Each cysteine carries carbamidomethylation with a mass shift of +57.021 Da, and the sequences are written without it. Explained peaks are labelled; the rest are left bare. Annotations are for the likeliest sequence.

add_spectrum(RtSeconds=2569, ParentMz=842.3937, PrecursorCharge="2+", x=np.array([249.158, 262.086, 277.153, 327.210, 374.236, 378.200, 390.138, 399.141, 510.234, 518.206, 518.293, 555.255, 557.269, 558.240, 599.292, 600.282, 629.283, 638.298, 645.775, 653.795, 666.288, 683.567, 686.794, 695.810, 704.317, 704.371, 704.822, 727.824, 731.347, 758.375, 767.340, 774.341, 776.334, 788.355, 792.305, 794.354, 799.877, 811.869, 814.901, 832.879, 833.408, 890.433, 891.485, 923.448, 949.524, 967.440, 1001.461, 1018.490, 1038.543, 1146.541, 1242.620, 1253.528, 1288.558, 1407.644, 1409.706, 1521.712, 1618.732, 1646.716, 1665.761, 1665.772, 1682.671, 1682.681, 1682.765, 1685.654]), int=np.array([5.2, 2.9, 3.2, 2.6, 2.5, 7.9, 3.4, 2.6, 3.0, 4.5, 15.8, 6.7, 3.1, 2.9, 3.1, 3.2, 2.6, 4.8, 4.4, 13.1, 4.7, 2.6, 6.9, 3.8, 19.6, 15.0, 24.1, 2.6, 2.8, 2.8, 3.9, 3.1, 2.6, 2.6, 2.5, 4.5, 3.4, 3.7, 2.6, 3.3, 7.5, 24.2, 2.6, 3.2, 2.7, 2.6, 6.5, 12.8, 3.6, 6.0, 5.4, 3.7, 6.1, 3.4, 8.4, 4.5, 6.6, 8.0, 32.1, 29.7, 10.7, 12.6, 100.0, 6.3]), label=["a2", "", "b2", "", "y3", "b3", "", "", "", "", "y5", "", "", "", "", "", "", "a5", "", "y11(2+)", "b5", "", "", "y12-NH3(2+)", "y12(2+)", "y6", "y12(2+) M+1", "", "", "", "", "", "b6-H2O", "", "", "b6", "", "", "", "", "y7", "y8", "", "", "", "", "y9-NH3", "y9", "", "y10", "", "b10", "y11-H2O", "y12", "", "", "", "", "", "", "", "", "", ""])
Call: YLTCQQGEWSGNIK - confident
PTMs: only the fixed ones; Elemental formula: C73H110N20O24S; Monoisotopic mass: 1682.7723 Da; Explained intensity: 38%; Backbone bonds with an ion: 10 of 13; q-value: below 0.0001

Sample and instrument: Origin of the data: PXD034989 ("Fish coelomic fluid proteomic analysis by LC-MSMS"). The protein sample was treated with trypsin for digestion. MS/MS acquired on timsTOF Pro.